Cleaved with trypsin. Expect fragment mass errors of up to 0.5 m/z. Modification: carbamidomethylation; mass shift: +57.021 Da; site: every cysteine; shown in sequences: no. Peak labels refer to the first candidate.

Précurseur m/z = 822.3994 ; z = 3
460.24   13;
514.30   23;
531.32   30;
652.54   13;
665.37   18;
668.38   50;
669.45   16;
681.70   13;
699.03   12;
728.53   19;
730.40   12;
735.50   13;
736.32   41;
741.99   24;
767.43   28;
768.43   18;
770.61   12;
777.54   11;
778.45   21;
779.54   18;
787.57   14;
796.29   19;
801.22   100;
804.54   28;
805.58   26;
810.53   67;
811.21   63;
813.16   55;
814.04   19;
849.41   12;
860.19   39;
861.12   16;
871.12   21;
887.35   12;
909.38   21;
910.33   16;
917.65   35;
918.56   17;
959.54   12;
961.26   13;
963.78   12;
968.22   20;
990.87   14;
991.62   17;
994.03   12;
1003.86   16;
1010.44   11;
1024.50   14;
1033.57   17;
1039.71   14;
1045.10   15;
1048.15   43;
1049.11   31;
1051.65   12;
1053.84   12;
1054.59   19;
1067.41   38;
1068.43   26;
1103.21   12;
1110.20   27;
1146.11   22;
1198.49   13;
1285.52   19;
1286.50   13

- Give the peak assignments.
  y4 460.24 | y5 +A 531.32 | y6 +H 668.38 | y7 +V 767.43 | y15²⁺ 860.19 | y16²⁺ +D 917.65 | y17²⁺ +F 990.87 | y18²⁺ +N 1048.15 | y19³⁺ +Q 741.99 | b16²⁺ 968.22 | b17²⁺ +A 1003.86 | b20²⁺ +IGD 1146.11 | b6-NH3 730.40 | y5-NH3 or y9²⁺ 514.30 | y6 isotope 669.45 | y7 isotope 768.43

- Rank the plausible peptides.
  ELQNFDNNKGYDFLVHAIGDR
Posterior probability: 99%

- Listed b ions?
  b16, b17 and b20.

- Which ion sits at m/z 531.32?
  It is y5 at m/z 531.32: the last 5 residues (AIGDR), charge 1+.

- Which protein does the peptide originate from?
  Amidohydrolase 3 domain-containing protein (A0A8W8J3Z7), residues 354 to 374; number of other genes with the same peptide: 1.

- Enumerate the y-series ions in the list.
  y4, y5, y6, y7, y15, y16, y17, y18 and y19.